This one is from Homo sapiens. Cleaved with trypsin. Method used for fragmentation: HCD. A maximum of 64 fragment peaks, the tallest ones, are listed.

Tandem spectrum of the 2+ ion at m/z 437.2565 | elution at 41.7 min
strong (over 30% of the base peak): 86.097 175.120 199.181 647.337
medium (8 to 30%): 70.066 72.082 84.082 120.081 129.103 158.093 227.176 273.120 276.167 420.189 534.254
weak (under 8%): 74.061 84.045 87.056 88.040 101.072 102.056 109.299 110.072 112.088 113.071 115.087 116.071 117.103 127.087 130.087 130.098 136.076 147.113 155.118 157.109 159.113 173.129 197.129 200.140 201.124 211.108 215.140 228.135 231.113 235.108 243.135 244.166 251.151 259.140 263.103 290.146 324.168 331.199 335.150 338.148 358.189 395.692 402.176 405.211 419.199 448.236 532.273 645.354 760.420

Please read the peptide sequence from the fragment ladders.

The 2+ precursor at m/z 437.2565 corresponds to a neutral mass of 872.498 Da.

For the y series, read from the C-terminus and start from water plus a proton (19.018):
y1 175.120: +156.102 = R
y2 276.167: +101.047 = T
y3 405.211: +129.044 = E
y4 534.254: +129.043 = E
y5 647.337: +113.083 = L/I
y6 760.420: +113.083 = L/I
Final y -> MH+: 113.09 = L/I

The spectrum matches LIIEETR, whose calculated mass is 872.497 Da. The steps do not tell L from I, so the letters chosen there are not shown by the ladders.

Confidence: 0.99
Fragment annotation: {"immonium T": 74.061, "immonium E-H2O": 84.045, "immonium L/I": 86.097, "immonium E": 102.056, "immonium R-NH3": 112.088, "y(1)-H2O": 157.109, "y(1)-NH3": 158.093, "y(1)": 175.120, "a(2)": 199.181, "int IE-CO": 215.140, "b(2)": 227.176, "int IE": 243.135, "y(2)-NH3": 259.140, "y(2)": 276.167, "y(3)": 405.211, "y(4)": 534.254, "y(5)": 647.337, "y(6)": 760.420}